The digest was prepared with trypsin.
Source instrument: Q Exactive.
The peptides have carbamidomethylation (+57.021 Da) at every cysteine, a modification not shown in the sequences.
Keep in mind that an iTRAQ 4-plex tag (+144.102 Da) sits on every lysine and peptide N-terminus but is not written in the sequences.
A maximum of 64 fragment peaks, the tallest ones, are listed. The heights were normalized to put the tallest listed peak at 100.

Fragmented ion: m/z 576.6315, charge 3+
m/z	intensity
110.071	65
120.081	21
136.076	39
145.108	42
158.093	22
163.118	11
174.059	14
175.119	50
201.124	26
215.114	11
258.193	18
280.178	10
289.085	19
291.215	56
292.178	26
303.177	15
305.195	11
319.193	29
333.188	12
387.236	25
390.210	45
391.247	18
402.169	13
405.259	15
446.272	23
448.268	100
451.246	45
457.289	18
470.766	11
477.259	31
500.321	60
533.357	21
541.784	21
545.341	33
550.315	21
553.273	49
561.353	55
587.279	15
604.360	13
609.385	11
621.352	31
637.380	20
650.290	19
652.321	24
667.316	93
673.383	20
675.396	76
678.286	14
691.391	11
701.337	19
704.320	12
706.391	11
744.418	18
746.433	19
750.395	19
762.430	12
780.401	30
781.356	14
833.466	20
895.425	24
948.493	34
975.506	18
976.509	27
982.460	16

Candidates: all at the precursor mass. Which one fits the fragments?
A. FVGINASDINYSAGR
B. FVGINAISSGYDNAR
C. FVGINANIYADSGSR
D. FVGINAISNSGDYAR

A. Matched b and y ions: 16 for A, 8 for B, 8 for C and 8 for D.

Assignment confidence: secure, 99%
Identified fragments: 175.119 (y(1)); 303.177 (y(3)); 390.210 (y(4)); 553.273 (y(5)); 667.316 (y(6)); 780.401 (y(7)); 895.425 (y(8)); 982.460 (y(9)); 292.178 (b(1)); 391.247 (b(2)); 448.268 (b(3)); 561.353 (b(4)); 675.396 (b(5)); 746.433 (b(6)); 833.466 (b(7)); 948.493 (b(8)); 158.093 (y(1)-NH3); 215.114 (y(2)-NH3); 650.290 (y(6)-NH3); 533.357 (a(4)); 120.081 (imm. F); 136.076 (imm. Y); 145.108 (cleaved tag)